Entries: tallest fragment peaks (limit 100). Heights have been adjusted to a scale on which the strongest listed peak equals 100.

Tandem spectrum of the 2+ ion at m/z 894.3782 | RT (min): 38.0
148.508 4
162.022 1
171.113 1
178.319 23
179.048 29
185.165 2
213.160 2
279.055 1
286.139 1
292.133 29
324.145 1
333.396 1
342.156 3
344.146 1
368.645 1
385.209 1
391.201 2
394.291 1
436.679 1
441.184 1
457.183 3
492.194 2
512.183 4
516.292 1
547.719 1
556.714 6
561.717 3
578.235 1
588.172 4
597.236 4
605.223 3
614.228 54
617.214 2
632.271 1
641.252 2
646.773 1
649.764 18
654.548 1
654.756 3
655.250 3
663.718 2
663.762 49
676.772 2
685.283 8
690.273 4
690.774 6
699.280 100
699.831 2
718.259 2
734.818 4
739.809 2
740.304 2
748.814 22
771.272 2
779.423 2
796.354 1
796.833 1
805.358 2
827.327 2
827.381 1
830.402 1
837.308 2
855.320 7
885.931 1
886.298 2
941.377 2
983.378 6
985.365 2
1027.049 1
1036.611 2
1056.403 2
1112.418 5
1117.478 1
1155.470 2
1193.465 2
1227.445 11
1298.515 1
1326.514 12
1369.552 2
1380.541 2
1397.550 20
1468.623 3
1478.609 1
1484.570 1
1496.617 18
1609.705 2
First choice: GFHDC[Carbamidomethyl]THQEDVAVIC[Carbamidomethyl]
ID confidence: near certain, 99%
Lower-ranked matches: -
Chemical formula: C74H110N22O26S2; Calculated monoisotopic mass: 1786.7403 Da; Matched intensity: 78%; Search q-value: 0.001; Protein match: CD5 antigen-like (CD5L, O43866); Species: Homo sapiens
Interpreted peaks: 179.048 y1 | 292.133 y2 | 391.201 y3 | 342.156 b3 | 457.183 b4 | 617.214 b5 | 718.259 b6 | 855.320 b7 | 983.378 b8 | 492.194 b8++ | 1112.418 b9 | 556.714 b9++ | 1227.445 b10 | 614.228 b10++ | 1326.514 b11 | 663.762 b11++ | 1397.550 b12 | 699.280 b12++ | 1496.617 b13 | 748.814 b13++ | 1609.705 b14 | 805.358 b14++ | 324.145 b3-H2O | 837.308 b7-H2O | 605.223 b10-H2O++ | 654.756 b11-H2O++ | 655.250 b11-NH3++ | 690.273 b12-H2O++ | 690.774 b12-NH3++ | 1478.609 b13-H2O | 739.809 b13-H2O++ | 740.304 b13-NH3++ | 796.354 b14-H2O++ | 827.327 a7 | 1298.515 a11 | 1369.552 a12 | 1468.623 a13 | 171.113 int VA | 185.165 int VI-CO | 213.160 int VI | 286.139 int DVA | 344.146 int EDV | 385.209 int DVAV

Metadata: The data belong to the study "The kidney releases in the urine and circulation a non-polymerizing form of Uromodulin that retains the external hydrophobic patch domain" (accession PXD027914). Derived from Homo sapiens. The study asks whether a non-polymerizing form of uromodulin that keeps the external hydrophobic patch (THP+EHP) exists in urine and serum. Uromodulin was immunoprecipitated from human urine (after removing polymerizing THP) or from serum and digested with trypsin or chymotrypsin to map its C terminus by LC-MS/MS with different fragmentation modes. Digestion of the proteins employed chymotrypsin. Precursors were fragmented using HCD.